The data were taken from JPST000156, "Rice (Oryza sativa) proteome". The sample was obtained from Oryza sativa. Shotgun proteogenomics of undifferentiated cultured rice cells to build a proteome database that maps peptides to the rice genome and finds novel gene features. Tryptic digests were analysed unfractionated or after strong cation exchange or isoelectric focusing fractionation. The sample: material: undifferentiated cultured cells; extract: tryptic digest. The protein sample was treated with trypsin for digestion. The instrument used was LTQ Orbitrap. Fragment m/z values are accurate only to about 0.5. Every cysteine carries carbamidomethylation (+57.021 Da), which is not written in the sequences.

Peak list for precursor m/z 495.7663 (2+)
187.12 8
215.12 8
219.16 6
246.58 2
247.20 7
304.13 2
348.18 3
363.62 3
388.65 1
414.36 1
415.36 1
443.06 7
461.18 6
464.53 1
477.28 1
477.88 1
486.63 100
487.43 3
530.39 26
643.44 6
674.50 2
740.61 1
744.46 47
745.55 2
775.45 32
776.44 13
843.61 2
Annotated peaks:
304.13: y2
530.39: y4
643.44: y5
744.46: y6
247.20: b2
348.18: b3
461.18: b4
219.16: a2
486.63: prec-H2O++
745.55: y6 isotope
Peptide call: FVTLPEER
Estimated confidence: very high
Modifications: none | Formula: C45H71N11O14 | Calculated monoisotopic mass: 989.5182 Da | Intensity explained: 70% | Residues the ladder does not order: F1-V2, P5-E6, E7-R8